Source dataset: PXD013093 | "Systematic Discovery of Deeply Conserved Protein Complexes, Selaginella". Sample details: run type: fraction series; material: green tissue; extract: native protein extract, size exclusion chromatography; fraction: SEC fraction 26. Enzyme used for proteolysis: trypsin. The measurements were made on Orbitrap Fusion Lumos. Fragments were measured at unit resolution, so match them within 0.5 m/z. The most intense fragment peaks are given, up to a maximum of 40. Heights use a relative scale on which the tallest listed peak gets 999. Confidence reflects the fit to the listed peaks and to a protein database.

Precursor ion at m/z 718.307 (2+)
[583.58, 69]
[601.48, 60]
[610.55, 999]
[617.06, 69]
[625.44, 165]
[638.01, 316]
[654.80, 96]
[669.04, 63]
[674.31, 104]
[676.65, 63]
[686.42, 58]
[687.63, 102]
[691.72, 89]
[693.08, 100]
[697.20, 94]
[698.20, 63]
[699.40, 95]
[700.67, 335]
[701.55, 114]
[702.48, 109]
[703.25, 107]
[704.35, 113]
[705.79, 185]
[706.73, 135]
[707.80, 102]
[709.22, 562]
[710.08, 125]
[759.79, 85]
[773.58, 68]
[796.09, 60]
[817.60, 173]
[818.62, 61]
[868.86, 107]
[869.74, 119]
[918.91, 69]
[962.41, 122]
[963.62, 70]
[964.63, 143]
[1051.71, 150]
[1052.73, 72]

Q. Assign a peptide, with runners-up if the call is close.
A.
  ESPASFDNDYYK (prob. 99%)

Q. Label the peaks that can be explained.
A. 601.48 [b6-H2O+], 610.55 [y10++], 709.22 [precursor-H2O++], 817.60 [y6+], 818.62 [y6+ isotope], 964.63 [y7+], 1051.71 [y8+], 1052.73 [y8+ isotope]

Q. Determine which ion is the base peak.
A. m/z 610.55: y10++, the last 10 residues (PASFDNDYYK), charge 2+.

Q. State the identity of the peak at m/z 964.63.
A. m/z 964.63 is y7+: the last 7 residues (FDNDYYK), charge 1+.

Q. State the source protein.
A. Plant heme peroxidase family profile domain-containing protein (SELMODRAFT_403410, D8QRB6), residues 264 to 275.

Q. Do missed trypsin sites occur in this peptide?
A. Missed sites: 0.